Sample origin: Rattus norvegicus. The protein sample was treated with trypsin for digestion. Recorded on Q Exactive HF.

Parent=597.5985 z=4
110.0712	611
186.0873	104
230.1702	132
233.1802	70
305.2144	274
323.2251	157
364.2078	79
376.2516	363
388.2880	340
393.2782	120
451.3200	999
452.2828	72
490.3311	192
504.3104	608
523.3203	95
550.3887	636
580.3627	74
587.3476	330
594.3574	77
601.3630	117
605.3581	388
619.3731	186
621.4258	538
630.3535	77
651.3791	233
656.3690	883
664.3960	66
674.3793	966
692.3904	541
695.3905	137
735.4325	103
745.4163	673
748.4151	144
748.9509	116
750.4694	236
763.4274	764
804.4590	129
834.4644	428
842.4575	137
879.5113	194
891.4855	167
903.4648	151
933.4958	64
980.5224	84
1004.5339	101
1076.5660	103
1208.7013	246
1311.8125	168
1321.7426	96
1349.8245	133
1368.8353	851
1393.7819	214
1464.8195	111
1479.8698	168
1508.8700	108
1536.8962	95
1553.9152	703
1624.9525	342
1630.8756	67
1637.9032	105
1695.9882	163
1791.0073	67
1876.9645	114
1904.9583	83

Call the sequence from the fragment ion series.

Taking the precursor at m/z 597.5985 with its charge of 4+, we get a neutral mass of 2386.365 Da.

Series: y; read from: C-terminus; start: water plus a proton (19.018):
y1 451.3200: +432.3022 = K(+304.21)
y2 550.3887: +99.0687 = V
y3 621.4258: +71.0371 = A
y4 750.4694: +129.0436 = E
y5 879.5113: +129.0419 = E
y6 1311.8125: +432.3012 = K(+304.21)
y7 1368.8353: +57.0228 = G
y9 1553.9152: +185.0799 = maybe A + N, or G + Q; order not shown
y10 1624.9525: +71.0373 = A
y11 1695.9882: +71.0357 = A
Spacing between the final y ion and MH+: 691.38 = residues left unassigned

With a proton (1.007) as the starting point, the b ladder from the N-terminus reads:
b1 376.2516: +375.2443 = A with the terminal +304.21
b2 504.3104: +128.0588 = Q
b3 605.3581: +101.0477 = T
b4 692.3904: +87.0323 = S
b5 763.4274: +71.0370 = A
b6 834.4644: +71.0370 = A
b7 891.4855: +57.0211 = G
b9 1076.5660: +185.0805 = maybe A + N, or G + Q; order not shown
b10 1508.8700: +432.3040 = K(+304.21)
b11 1637.9032: +129.0332 = E

Across the two ladders, b 891.4855 to the complement of y 1368.8353: 128.06 = Q

The matched peptide reads [TMTpro]-AQTSAAGQGK[TMTpro]EEAVK[TMTpro] and has a calculated mass of 2386.364 Da.

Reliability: almost certain, 99%
Peak annotations:
451.3200  y1
674.3793  b4-H2O
1368.8353  y7
763.4274  b5
1553.9152  y9
745.4163  b5-H2O
550.3887  y2
504.3104  b2
692.3904  b4
621.4258  y3
834.4644  b6
605.3581  b3
376.2516  b1
1624.9525  y10
587.3476  b3-H2O
305.2144  cleaved tag
750.4694  y4
879.5113  y5
490.3311  GK[TMTpro] internal
619.3731  GK[TMTpro]E internal
1311.8125  y6
1479.8698  y8-NH3
891.4855  b7
1695.9882  y11
748.4151  GK[TMTpro]EE internal
804.4590  y10-NH3^2+
601.3630  GK[TMTpro]E-H2O internal
748.9509  y8^2+
1508.8700  b10
1637.9032  b11
186.0873  GQ internal
1076.5660  b9
735.4325  a5
1536.8962  y9-NH3
664.3960  a4